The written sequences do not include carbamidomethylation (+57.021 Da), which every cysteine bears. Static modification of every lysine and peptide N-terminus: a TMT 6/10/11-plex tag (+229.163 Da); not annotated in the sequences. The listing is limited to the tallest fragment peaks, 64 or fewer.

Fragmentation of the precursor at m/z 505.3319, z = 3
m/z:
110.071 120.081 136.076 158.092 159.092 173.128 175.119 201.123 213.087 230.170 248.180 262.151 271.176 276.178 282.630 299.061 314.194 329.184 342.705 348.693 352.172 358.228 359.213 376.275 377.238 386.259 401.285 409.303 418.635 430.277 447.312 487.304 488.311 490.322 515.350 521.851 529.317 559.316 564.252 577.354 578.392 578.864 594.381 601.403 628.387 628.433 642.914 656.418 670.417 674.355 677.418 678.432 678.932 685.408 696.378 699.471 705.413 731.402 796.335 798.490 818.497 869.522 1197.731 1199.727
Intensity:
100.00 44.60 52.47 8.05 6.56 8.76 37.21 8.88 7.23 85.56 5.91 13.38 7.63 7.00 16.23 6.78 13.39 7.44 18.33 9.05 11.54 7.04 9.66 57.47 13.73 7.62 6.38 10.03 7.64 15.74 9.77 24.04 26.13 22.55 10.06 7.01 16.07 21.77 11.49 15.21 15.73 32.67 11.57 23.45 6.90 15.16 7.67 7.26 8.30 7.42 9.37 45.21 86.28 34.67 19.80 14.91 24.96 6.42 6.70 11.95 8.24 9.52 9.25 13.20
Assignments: whole tag = 230.170; y1 = 376.275; b5 = 685.408; b3 = 529.317; y9 2+ = 578.392; y3-NH3 = 628.433; y4-NH3 = 699.471; b6 = 798.490; y2-NH3 = 515.350; b1 = 359.213; b7 = 869.522; y8 2+ = 521.851; b4 = 628.387
Match: ELGVGLALRK - 99%
Modified residues: only the fixed ones
Molecular formula: C63[13C]8H126N16[15N]2O17
Matched intensity: 24%
From protein: Fatty acid-binding protein 5 (Fabp5, Q05816)
Protein's organism: Mus musculus
Observed mass: 1512.974 Da
Residues the ladder does not order: L8-R9

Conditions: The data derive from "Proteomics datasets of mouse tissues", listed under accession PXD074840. Sample: Mus musculus. The digesting enzyme was trypsin. Acquired on Orbitrap Exploris 240 with HCD.